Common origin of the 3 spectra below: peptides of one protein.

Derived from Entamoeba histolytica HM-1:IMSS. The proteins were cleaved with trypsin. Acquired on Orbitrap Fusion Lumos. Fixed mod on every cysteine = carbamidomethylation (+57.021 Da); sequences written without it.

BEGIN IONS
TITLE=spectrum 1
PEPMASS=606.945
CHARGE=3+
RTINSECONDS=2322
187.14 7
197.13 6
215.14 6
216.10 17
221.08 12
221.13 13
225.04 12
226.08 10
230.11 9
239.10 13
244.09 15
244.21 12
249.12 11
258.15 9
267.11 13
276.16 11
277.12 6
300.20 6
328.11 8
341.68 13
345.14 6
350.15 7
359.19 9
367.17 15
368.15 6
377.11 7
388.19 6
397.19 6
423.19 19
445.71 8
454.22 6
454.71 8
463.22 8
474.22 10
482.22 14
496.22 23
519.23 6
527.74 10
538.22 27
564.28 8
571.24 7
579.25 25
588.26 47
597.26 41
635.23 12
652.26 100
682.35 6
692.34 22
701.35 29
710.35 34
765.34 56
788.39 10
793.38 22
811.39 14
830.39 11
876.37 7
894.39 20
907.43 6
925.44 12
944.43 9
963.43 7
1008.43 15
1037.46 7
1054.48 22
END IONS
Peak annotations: 276.16 [y(2)+ +EK], 423.19 [y(3)+ +M[Oxidation]], 538.22 [y(4)+ +D], 652.26 [y(5)+ +N], 765.34 [y(6)+ +L], 894.39 [y(7)+ +E], 1008.43 [y(8)+ +N], 230.11 [b(2)+ +TQ], 367.17 [b(3)+ +H], 496.22 [b(4)+ +E], 597.26 [b(5)+ +T], 710.35 [b(6)+ +L], 811.39 [b(7)+ +T], 925.44 [b(8)+ +N], 463.22 [b(8)++], 1054.48 [b(9)+ +E], 527.74 [b(9)++], 258.15 [y(2)-H2O+], 359.19 [y(3)-CH4SO+], 474.22 [y(4)-CH4SO+], 588.26 [y(5)-CH4SO+], 635.23 [y(5)-NH3+], 701.35 [y(6)-CH4SO+], 830.39 [y(7)-CH4SO+], 876.37 [y(7)-H2O+], 944.43 [y(8)-CH4SO+], 350.15 [b(3)-NH3+], 579.25 [b(5)-H2O+], 692.34 [b(6)-H2O+], 793.38 [b(7)-H2O+], 397.19 [b(7)-H2O++], 907.43 [b(8)-H2O+], 454.22 [b(8)-H2O++], 454.71 [b(8)-NH3++], 1037.46 [b(9)-NH3+], 519.23 [b(9)-NH3++], 682.35 [a(6)+], 187.14 [internal TL-CO], 197.13 [internal TL-H2O], 215.14 [internal TL], 216.10 [internal TN], 226.08 [internal NE-H2O], 244.09 [internal NE], 267.11 [internal HE], 345.14 [internal TNE], 368.15 [internal HET], 377.11 [internal NDM[Oxidation]]
Proposed peptides:
1. TQHETLTNELNDM[Oxidation]EK, 99%

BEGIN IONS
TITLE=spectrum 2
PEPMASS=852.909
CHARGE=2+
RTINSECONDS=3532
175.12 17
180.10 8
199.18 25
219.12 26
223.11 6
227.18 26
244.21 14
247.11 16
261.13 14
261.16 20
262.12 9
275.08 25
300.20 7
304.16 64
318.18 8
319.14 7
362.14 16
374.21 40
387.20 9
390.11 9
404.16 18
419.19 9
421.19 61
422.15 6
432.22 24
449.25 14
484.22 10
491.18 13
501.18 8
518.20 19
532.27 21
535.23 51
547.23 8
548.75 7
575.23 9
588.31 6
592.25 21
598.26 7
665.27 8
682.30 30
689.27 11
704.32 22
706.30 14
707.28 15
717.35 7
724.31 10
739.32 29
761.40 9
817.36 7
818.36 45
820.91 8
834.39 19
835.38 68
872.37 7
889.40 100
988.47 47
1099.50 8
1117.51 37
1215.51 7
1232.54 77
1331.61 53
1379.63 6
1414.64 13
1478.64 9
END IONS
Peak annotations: 175.12 [y(1)+ +R], 304.16 [y(2)+ +E], 419.19 [y(3)+ +D], 532.27 [y(4)+ +I], 704.32 [y(6)+ +GD], 818.36 [y(7)+ +N], 889.40 [y(8)+ +A], 988.47 [y(9)+ +V], 1117.51 [y(10)+ +E], 1232.54 [y(11)+ +D], 1331.61 [y(12)+ +V], 1478.64 [y(13)+ +M[Oxidation]], 227.18 [b(2)+ +LL], 374.21 [b(3)+ +M[Oxidation]], 588.31 [b(5)+ +VD], 717.35 [b(6)+ +E], 872.37 [y(8)-NH3+], 1099.50 [y(10)-H2O+], 1215.51 [y(11)-NH3+], 1414.64 [y(13)-CH4SO+], 199.18 [a(2)+], 820.91 [precursor-CH4SO++], 219.12 [internal M[Oxidation]V-CO], 247.11 [internal M[Oxidation]V], 261.13 [internal LM[Oxidation]], 362.14 [internal M[Oxidation]VD], 491.18 [internal M[Oxidation]VDE]
Proposed peptides:
1. LLM[Oxidation]VDEVANGDIDER, 99%

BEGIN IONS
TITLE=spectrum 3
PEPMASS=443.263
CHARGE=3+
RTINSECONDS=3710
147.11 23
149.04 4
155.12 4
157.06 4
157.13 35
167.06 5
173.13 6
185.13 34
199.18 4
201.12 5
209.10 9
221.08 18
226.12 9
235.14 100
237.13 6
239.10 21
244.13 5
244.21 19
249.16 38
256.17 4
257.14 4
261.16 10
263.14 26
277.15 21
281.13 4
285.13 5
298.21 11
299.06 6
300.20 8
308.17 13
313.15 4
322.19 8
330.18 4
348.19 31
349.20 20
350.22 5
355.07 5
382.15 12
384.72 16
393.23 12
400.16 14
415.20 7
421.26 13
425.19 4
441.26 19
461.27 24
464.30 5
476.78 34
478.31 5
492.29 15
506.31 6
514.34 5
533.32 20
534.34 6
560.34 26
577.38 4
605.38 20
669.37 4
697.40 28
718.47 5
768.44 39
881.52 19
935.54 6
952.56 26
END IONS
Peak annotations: 147.11 [y(1)+ +K], 261.16 [y(2)+ +N], 348.19 [y(3)+ +S], 461.27 [y(4)+ +I], 697.40 [y(6)+ +HV], 349.20 [y(6)++], 881.52 [y(8)+ +LA], 441.26 [y(8)++], 952.56 [y(9)+ +A], 476.78 [y(9)++], 533.32 [y(10)++ +L], 263.14 [b(2)+ +VY], 560.34 [b(5)+ +LAL], 768.44 [b(7)+ +AH], 384.72 [b(7)++], 244.13 [y(2)-NH3+], 330.18 [y(3)-H2O+], 935.54 [y(9)-NH3+], 235.14 [a(2)+], 157.13 [internal LA-CO], 173.13 [internal IS-CO], 185.13 [internal LA], 201.12 [internal IS], 209.10 [internal AH], 237.13 [internal HV], 249.16 [internal YL-CO], 256.17 [internal ALA], 277.15 [internal YL], 298.21 [internal LAL], 308.17 [internal AHV], 322.19 [internal LAH], 350.22 [internal HVI], 393.23 [internal ALAH], 421.26 [internal LAHV]
Proposed peptides:
1. VYLALAHVISNK, 99%

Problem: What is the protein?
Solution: Cortexillin, putative (EHI_104560, B1N341).

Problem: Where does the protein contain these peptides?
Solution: VYLALAHVISNK (171-182), LLMVDEVANGDIDER (213-227), TQHETLTNELNDMEK (279-293).

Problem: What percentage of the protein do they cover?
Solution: 8% coverage, from 42 of 560 residues.